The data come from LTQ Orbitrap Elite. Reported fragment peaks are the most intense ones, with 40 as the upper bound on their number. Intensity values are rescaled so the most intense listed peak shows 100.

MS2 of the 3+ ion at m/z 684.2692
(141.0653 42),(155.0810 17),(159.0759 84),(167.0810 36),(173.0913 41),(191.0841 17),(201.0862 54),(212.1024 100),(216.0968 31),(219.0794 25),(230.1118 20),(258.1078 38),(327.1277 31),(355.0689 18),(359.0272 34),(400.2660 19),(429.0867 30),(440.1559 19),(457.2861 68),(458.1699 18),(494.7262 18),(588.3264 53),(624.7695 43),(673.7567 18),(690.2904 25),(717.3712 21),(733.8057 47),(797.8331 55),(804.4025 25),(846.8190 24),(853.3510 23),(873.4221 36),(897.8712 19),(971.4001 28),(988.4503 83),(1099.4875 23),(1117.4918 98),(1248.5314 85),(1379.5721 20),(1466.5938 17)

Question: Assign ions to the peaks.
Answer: 141.0653 (b2-H2O); 155.0810 (internal-GP); 159.0759 (b2); 173.0913 (internal-AE-CO); 191.0841 (internal-SM-CO); 201.0862 (internal-AE); 212.1024 (b3-H2O); 216.0968 (internal-GAS); 219.0794 (internal-SM); 230.1118 (b3); 258.1078 (internal-AEG); 400.2660 (y3); 457.2861 (y4); 494.7262 (y9-H3PO4(2+)); 588.3264 (y5); 624.7695 (y11-H3PO4(2+)); 673.7567 (y11(2+)); 690.2904 (y12-H3PO4(2+)); 717.3712 (y6); 733.8057 (y13-H3PO4(2+)); 797.8331 (y15-H3PO4(2+)); 804.4025 (y7); 846.8190 (y15(2+)); 873.4221 (y8-H3PO4); 897.8712 (y17-H3PO4(2+)); 971.4001 (y8); 988.4503 (y9-H3PO4); 1117.4918 (y10-H3PO4); 1248.5314 (y11-H3PO4); 1379.5721 (y12-H3PO4); 1466.5938 (y13-H3PO4)

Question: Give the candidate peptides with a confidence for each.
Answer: ASAEGASMMEDS[+79.9663]SEMGPRK
Estimated probability: 0.85
Other possibilities: ASAEGASMMEDSS[+79.9663]EMGPRK - 0.10

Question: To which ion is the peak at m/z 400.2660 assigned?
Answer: Identity of m/z 400.2660: y3 - the last 3 residues (PRK), charge 1+.

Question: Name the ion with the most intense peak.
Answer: m/z 212.1024 is due to b3-H2O, that is, the first 3 residues (ASA), charge 1+ after loss of water.

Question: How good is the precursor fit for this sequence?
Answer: Error +0.7 ppm vs. calculated m/z 684.2687.

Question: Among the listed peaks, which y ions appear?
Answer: y3, y4, y5, y6, y7, y8, y11 and y15.